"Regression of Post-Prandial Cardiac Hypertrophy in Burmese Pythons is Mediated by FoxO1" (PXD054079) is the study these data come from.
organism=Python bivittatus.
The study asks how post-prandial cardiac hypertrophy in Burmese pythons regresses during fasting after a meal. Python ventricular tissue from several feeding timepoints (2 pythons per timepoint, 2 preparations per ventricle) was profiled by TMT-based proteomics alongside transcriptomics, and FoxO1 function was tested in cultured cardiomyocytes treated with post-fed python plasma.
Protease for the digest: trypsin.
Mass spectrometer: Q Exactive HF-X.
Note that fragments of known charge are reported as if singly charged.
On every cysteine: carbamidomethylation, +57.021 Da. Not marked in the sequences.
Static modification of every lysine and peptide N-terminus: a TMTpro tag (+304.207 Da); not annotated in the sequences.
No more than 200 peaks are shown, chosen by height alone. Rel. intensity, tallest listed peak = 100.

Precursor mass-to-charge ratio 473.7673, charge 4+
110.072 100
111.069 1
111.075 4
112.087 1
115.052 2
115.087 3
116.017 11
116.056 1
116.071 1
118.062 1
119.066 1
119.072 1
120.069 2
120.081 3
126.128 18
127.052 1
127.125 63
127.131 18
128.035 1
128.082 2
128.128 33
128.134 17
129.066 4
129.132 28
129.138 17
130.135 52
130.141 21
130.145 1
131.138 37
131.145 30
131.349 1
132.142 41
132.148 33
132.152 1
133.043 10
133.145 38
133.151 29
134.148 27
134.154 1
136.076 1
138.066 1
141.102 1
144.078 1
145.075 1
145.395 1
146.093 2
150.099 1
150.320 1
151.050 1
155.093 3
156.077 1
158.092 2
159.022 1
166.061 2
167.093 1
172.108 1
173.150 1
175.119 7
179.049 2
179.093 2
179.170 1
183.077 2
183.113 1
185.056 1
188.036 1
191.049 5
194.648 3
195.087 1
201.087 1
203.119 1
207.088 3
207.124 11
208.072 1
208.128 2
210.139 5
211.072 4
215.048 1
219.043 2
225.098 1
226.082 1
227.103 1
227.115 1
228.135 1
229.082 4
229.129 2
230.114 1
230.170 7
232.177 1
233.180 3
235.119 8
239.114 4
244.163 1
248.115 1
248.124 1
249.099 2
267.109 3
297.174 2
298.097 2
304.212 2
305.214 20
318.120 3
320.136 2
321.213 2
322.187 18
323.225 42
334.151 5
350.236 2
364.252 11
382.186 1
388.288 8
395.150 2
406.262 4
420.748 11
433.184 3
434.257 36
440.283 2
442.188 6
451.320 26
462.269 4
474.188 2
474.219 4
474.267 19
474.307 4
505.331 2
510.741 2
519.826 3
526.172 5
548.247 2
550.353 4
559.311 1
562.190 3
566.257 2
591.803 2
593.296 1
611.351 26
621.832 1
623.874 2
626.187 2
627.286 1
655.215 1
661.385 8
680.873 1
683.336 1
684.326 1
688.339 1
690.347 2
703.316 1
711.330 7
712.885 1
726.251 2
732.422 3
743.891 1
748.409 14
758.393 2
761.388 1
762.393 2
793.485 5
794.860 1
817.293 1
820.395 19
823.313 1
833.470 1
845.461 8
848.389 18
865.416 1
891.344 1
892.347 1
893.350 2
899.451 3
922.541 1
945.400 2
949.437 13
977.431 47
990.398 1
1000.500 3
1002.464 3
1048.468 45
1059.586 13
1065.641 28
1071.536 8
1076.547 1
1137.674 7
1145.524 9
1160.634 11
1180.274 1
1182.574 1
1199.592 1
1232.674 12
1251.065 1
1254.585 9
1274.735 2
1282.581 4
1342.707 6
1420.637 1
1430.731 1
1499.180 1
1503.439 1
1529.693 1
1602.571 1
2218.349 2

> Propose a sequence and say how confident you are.
EVQATHEGERK (confidence 0.99)

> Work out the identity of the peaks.
110.072,immonium H
111.075,immonium H iso1
112.087,immonium R-NH3
126.128,reporter ion
127.125,reporter ion
127.131,reporter ion
128.128,reporter ion
128.134,reporter ion
129.132,reporter ion
129.138,reporter ion
130.135,reporter ion
130.141,reporter ion
130.145,reporter ion
131.138,reporter ion
131.145,reporter ion
132.142,reporter ion
132.148,reporter ion
132.152,reporter ion
133.145,reporter ion
133.151,reporter ion
134.148,reporter ion
134.154,reporter ion
304.212,y2++
305.214,whole tag
406.262,a1
434.257,b1
451.320,y1
505.331,a2
661.385,b3
732.422,b4
793.485,y4
833.470,b5
1059.586,y6
1160.634,y7
1342.707,y9-NH3

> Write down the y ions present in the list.
y1, y2, y4, y6 and y7.

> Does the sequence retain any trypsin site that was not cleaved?
1: after R10.

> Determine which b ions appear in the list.
b1, b3, b4 and b5.